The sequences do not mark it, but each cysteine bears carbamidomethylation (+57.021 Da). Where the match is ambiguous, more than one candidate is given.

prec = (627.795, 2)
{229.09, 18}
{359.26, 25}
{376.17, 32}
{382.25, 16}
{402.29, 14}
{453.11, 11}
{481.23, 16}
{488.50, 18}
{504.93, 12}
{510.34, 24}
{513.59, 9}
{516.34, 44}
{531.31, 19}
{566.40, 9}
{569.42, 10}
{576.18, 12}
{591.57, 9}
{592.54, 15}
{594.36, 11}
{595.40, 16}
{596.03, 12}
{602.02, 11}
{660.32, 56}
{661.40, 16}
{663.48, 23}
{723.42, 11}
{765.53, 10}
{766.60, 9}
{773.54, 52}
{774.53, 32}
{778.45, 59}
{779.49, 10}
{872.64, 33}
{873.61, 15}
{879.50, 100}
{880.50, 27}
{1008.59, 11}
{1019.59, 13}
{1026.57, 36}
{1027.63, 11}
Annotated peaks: 402.29 y(3), 516.34 y(4), 663.48 y(5), 778.45 y(6), 879.50 y(7), 1026.57 y(8), 229.09 b(2), 376.17 b(3), 1008.59 y(8)-H2O, 359.26 b(3)-NH3, 779.49 y(6) iso1, 880.50 y(7) iso1, 1027.63 y(8) iso1
Match: NNFTDFNNIR
Confidence: secure
Mods: none
Formula: C54H79N17O18
Species: Sus scrofa
Neutral mass: 1253.575 Da
Order taken from the database: N8-R10

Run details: This sample is of Sus scrofa domesticus origin. Recorded for this sample: strain: Pietrain; material: epididymal spermatozoa; health: mature fertile; fraction: gel band 18; extract: SDS extraction, SDS-PAGE in-gel tryptic digest. Protease for the digest: trypsin. These are CID spectra acquired on LTQ Orbitrap Velos. Fragment masses are of low resolution, good to about 0.5 m/z.